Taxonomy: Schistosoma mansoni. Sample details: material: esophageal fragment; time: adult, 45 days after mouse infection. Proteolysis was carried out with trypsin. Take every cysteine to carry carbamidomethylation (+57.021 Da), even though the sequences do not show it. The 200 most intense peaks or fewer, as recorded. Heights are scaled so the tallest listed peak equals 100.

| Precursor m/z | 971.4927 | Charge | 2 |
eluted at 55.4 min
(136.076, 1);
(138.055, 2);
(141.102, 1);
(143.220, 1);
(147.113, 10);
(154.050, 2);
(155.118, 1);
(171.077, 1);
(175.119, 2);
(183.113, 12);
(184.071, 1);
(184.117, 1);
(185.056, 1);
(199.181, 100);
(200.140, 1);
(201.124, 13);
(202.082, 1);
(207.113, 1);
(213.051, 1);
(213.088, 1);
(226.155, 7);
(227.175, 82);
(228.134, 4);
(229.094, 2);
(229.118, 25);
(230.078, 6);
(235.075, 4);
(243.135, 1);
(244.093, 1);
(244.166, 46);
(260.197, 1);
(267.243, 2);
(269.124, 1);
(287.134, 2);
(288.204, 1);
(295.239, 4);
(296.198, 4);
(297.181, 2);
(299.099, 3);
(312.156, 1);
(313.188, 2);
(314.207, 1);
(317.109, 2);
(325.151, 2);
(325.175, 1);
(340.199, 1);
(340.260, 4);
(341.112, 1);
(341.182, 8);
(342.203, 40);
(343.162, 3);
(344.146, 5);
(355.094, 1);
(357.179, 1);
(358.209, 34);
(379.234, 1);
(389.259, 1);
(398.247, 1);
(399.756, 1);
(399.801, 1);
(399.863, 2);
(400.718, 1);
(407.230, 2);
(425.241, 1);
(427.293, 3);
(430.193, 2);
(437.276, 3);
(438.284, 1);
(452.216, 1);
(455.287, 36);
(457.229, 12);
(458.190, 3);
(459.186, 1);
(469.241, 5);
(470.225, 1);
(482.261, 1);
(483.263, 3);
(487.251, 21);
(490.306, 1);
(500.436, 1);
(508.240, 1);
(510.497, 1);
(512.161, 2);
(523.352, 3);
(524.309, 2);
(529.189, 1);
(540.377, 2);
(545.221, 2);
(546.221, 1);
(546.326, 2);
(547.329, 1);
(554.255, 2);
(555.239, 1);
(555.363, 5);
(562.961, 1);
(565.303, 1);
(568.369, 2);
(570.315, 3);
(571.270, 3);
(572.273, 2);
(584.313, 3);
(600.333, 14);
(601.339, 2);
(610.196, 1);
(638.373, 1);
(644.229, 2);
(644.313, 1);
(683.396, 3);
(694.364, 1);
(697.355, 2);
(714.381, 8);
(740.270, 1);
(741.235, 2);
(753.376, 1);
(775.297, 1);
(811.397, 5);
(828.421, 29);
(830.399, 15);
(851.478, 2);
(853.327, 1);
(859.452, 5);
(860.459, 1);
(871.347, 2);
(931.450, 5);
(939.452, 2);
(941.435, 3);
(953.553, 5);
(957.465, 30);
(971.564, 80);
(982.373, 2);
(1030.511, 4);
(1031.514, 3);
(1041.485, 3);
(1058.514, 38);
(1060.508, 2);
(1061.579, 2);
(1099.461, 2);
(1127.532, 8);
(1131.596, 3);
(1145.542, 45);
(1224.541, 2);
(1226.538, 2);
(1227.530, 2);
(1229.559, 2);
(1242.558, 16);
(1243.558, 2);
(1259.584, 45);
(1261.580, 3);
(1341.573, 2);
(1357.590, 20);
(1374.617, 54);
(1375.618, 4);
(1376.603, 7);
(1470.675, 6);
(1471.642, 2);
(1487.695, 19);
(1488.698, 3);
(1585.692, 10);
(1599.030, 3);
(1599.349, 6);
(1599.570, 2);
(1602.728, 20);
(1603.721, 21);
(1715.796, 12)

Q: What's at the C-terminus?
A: Residue: lysine (K).

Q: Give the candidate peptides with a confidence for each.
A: {"LIIDLDNSTENNLENPK": "99%"}

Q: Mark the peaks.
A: y1 (147.113); internal NS-H2O (184.071); a2 (199.181); internal NL-CO (200.140); internal ID-CO (201.124); internal NS (202.082); y2-H2O (226.155); b2 (227.175); internal NL (228.134); internal NN (229.094); internal ID (229.118); internal DN (230.078); internal LE (243.135); internal EN (244.093); y2 (244.166); internal DNS-H2O (299.099); internal DNS (317.109); y3-H2O (340.199); b3 (340.260); y3-NH3 (341.182); internal IID (342.203); internal LDN (343.162); internal DLD (344.146); internal NLE (357.179); y3 (358.209); a4 (427.293); internal LDNS (430.193); b4-H2O (437.276); b4-H2O M+1 (438.284); b4 (455.287); internal IDLD (457.229); internal DLDN (458.190); internal TENN (459.186); y4-H2O (469.241); y4-NH3 (470.225); y4 (487.251); a5 (540.377); b5 (568.369); y5 (600.333); y5 M+1 (601.339); b6 (683.396); y6-NH3 (697.355); y6 (714.381); y7-NH3 (811.397); y7 (828.421); y8-H2O (939.452); y8 (957.465); y9-NH3 (1041.485); y9 (1058.514); y10-H2O (1127.532); y10 (1145.542); y11-NH3 (1242.558); y11-NH3 M+1 (1243.558); y11 (1259.584); y12-NH3 (1357.590); y12 (1374.617); y12 M+1 (1375.618); y13-NH3 (1470.675); y13 (1487.695); y13 M+1 (1488.698); y14-NH3 (1585.692); y14 (1602.728); y14 M+1 (1603.721); y15 (1715.796)

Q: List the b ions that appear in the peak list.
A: b2, b3, b4, b5 and b6.